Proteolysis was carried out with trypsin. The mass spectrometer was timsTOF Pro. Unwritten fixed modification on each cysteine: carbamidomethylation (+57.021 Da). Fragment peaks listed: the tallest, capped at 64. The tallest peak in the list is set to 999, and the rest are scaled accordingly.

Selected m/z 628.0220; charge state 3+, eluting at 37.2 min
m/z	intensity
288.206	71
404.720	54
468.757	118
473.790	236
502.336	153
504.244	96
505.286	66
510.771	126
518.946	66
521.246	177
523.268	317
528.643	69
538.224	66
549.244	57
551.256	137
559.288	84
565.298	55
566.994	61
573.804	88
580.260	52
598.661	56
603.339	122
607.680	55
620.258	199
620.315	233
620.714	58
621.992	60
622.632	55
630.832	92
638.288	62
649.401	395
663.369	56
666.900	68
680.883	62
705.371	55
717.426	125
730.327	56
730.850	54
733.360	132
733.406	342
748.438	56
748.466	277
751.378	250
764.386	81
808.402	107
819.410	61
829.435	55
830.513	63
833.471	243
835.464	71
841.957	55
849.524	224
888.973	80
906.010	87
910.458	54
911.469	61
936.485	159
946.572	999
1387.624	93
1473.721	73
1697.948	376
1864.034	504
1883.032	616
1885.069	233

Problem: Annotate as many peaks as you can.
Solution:
288.206,y2
502.336,y4
649.401,y5
748.466,y6
849.524,y7
946.572,y8
473.790,y8(2+)
1697.948,y15
906.010,y16(2+)
551.256,b5
638.288,b6
751.378,b7
808.402,b8
936.485,b9
468.757,b9(2+)
733.360,b7-H2O
559.288,b11-NH3(2+)

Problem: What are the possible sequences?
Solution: {"ALDNHSIGKPTVFTLIR": "high"}

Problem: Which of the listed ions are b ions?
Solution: b5, b6, b7, b8 and b9.

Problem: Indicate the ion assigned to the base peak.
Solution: The signal at m/z 946.572 corresponds to y8, namely the last 8 residues (PTVFTLIR), charge 1+.

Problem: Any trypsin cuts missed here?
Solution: No, none.

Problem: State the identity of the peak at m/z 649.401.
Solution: Peak at m/z 649.401, assigned y5: the last 5 residues (FTLIR), charge 1+.